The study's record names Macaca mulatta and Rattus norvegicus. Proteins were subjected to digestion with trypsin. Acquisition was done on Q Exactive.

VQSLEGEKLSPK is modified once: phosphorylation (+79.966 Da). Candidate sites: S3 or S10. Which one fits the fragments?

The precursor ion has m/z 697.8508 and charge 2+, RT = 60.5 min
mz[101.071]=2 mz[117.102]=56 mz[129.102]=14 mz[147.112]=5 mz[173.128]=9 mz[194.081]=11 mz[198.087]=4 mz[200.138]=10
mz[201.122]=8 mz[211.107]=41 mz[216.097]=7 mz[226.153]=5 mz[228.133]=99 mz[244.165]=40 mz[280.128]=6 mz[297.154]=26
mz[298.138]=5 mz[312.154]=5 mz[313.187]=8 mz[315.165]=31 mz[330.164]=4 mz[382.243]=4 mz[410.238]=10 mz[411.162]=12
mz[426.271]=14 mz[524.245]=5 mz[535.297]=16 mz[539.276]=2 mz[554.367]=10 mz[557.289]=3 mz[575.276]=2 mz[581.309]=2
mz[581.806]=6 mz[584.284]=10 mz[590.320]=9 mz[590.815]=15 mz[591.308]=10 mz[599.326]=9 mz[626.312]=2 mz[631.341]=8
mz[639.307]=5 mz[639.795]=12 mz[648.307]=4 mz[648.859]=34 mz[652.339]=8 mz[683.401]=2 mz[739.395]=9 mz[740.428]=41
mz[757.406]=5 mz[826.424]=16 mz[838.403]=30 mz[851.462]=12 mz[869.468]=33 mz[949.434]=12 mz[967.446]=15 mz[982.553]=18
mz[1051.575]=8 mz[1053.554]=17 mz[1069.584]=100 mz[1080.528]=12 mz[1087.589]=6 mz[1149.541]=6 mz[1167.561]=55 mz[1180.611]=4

The peptide is VQSLEGEKLS(+79.97)PK; the site is S10. S10 fits b3 at 315.165, y7 at 838.403 and y8 at 967.446; the alternative, S3, fails to.

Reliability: 0.99
Fragment annotation: 101.07 imm. Q, 129.10 y1-H2O, 147.11 y1, 173.13 internal SL-CO, 198.09 internal QS-H2O, 200.14 a2, 201.12 internal SL, 211.11 b2-NH3, 216.10 internal QS, 226.15 y2-H2O, 228.13 b2, 244.17 y2, 297.15 b3-H2O, 298.14 b3-NH3, 312.15 internal SLE-H2O, 313.19 y3-H3PO4, 315.17 b3, 330.16 internal SLE, 410.24 b4-H2O, 411.16 y3, 426.27 y4-H3PO4, 524.25 y4, 535.30 y10-H3PO4++, 539.28 b5-H2O, 554.37 y5-H3PO4, 557.29 b5, 575.28 y10-H2O++, 584.28 y10++, 599.33 y11-H3PO4++, 639.31 y11-H2O++, 639.80 y11-NH3++, 648.31 y11++, 648.86 precursor-H3PO4++, 652.34 y5, 683.40 y6-H3PO4, 740.43 y7-H3PO4, 838.40 y7, 869.47 y8-H3PO4, 949.43 y8-H2O, 967.45 y8, 982.55 y9-H3PO4, 1053.55 b10-H3PO4, 1069.58 y10-H3PO4, 1080.53 y9, 1149.54 y10-H2O, 1167.56 y10